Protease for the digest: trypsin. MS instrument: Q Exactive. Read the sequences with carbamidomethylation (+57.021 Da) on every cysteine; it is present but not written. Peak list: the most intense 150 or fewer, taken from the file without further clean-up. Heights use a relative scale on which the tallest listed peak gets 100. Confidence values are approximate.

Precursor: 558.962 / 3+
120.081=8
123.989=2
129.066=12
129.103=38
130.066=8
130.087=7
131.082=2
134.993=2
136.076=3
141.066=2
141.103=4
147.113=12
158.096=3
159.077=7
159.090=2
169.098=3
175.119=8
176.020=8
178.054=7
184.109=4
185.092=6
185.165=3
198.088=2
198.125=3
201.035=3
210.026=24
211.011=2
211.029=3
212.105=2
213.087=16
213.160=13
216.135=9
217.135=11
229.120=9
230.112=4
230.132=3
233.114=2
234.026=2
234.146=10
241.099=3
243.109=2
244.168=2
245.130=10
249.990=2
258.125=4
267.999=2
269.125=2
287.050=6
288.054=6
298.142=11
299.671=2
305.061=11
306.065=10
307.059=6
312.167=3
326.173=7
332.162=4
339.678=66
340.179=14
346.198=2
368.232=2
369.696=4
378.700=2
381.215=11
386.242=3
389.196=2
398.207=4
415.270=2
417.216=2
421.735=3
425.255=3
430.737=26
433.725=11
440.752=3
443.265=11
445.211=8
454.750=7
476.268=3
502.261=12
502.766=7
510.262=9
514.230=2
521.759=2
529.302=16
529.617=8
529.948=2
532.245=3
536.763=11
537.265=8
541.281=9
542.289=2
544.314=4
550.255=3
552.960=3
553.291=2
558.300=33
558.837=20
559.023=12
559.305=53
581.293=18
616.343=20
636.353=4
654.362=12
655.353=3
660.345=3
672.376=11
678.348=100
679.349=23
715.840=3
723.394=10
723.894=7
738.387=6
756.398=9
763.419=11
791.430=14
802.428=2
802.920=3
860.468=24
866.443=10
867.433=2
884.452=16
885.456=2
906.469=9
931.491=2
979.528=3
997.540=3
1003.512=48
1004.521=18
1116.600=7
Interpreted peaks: y1 +K (147.113) | y2 +S (234.146) | y3 +F (381.215) | y4 +E (510.262) | y5 +A (581.293) | y6 +P (678.348) | y6++ (339.678) | y7 +L (791.430) | y8 +D (906.469) | y9 +P (1003.512) | y9++ (502.261) | y10 +L (1116.600) | y14++ (723.394) | y16++ +GT (802.428) | b2 +AG (129.066) | b3 +T (230.112) | b8 (672.376) | b10 +PD (884.452) | b11 +L (997.540) | y1-H2O (129.103) | y1-NH3 (130.087) | y2-H2O (216.135) | y6-H2O (660.345) | b3-H2O (212.105) | b4-H2O (269.125) | b7-H2O (541.281) | b8-H2O (654.362) | b8-NH3 (655.353) | b10-H2O (866.443) | b10-NH3 (867.433) | b10-H2O++ (433.725) | b11-H2O (979.528) | p-H2O+++ (552.960) | int GT-CO (131.082) | int GT-H2O (141.066) | int PA-CO (141.103) | int GT (159.077) | int PA (169.098) | int PD-CO (185.092) | int PD (213.087) | int DL (229.120) | int PAE (298.142) | int LPD (326.173) | int GSKL (386.242) | int PAEF (445.211) | int PAEFS (532.245) | imm. F (120.081) | y6++ iso1 (340.179) | y9++ iso1 (502.766) | b7-H2O iso1 (542.289) | p-H2O+++ iso1 (553.291) | y6 iso1 (679.349) | y14++ iso1 (723.894) | b10 iso1 (885.456) | y9 iso1 (1004.521)
Peptide candidates:
#1 AGTGGSKLPDLPAEFSK | 99%
PTMs: none | Monoisotopic mass: 1673.8625 Da | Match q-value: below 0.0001 | Observed mass: 1673.864 Da | Order taken from the database: G4-K7